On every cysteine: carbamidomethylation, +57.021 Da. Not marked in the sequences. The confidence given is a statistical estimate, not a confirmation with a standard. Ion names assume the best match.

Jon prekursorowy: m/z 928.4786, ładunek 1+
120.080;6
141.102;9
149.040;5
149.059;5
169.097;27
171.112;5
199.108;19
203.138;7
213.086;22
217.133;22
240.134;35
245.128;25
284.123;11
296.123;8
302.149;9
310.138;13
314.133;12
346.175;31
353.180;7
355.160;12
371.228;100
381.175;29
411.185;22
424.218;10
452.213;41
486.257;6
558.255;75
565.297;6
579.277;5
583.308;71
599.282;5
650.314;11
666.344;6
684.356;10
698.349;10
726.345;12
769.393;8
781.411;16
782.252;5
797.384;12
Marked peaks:
371.228,y4
558.255,b5
583.308,y6
452.213,internal PDPAA
240.134,internal PAA
346.175,b3
381.175,internal PDPA
169.097,internal PA
245.128,b2
217.133,a2
213.086,internal PD
411.185,internal PTPD
199.108,internal PT
781.411,y8
310.138,internal PDP
726.345,b7
314.133,internal TPD
355.160,internal DPAA
797.384,b8
284.123,internal DPA
698.349,a7
684.356,y7
141.102,internal PA-CO
296.123,internal TPD-H2O
203.138,y2
666.344,y7-H2O
486.257,y5
565.297,y6-H2O
120.080,imm(F)
171.112,internal PT-CO
579.277,internal PTPDPA
ID: FPTPDPAAL, firm
Modifications: none; Elemental formula: C44H65N9O13; Theoretical neutral mass: 927.4702 Da; Backbone bonds with an ion: 7 of 8; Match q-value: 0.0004; Precursor neutral mass: 927.471 Da; Stretches of unproven order: P6-A7

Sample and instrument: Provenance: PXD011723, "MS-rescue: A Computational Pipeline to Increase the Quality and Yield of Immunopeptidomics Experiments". Sample organism: Homo sapiens. Detergent lysis, W6/32 anti-HLA class I immunoprecipitation, acid elution, reversed-phase prefractionation pooled into two fractions (odd/even), nano-UPLC-MS/MS on Orbitrap Fusion Lumos, unspecific cleavage, label-free. Sample preparation did not include digestion with a protease. Measurements were performed with Orbitrap Fusion Lumos as the instrument.